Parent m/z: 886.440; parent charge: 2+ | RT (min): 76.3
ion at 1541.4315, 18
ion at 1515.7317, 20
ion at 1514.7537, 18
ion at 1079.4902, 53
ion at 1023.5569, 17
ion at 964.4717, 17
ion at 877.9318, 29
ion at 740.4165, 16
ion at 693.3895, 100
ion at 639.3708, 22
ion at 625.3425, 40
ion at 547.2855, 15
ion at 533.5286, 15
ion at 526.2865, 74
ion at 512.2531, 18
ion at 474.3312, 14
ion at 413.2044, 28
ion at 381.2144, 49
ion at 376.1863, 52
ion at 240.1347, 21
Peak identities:
* 693.3895 = y6+
* 1514.7537 = y13+
* 964.4717 = b8+
* 1079.4902 = b9+
* 240.1347 = b2-H2O+
* 877.9318 = prec-NH3++
* 547.2855 = internal-PFSSK
Top hit: KESFEETLDPFSSKK (weak)
Observed mass: 1770.865 Da

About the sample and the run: Organism(s): Mus musculus. Peptides were produced with trypsin as the protease. Acquisition details: instrument Orbitrap Exploris 480, fragmentation HCD.